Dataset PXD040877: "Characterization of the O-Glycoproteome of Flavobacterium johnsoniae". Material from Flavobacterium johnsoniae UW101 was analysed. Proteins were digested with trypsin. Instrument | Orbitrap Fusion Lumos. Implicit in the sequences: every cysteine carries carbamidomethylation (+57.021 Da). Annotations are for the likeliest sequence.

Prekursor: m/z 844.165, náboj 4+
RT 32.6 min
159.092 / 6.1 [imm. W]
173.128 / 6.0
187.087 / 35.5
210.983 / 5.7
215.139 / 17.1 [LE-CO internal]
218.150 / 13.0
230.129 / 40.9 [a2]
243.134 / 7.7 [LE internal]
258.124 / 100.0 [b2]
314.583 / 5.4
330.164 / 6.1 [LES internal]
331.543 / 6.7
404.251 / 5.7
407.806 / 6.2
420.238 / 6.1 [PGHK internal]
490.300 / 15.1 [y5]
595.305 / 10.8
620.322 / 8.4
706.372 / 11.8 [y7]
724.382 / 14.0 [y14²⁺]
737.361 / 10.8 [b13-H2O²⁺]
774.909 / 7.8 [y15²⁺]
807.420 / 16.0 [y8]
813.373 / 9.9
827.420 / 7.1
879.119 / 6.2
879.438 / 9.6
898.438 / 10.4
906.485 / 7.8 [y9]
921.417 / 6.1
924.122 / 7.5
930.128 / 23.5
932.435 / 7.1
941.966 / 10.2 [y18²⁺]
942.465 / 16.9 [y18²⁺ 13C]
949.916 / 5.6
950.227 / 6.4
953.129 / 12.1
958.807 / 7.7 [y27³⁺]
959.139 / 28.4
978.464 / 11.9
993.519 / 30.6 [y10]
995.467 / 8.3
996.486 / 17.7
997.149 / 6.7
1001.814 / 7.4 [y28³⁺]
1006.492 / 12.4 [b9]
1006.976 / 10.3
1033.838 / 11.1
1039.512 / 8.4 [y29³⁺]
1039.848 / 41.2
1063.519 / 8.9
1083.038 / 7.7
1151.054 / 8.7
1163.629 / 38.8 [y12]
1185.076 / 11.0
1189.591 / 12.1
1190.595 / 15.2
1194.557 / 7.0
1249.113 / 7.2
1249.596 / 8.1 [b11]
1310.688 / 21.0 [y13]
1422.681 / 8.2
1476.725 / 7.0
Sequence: AWLESPGHKENIEGNYTHFGISVTTDASGKK (almost certain)
Molecular formula: C149H225N41O49 | Monoisotopic mass: 3372.6375 Da | Cleavages seen: 15 of 30 | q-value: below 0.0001 | Taxon: Flavobacterium johnsoniae | Measured neutral mass: 3372.631 Da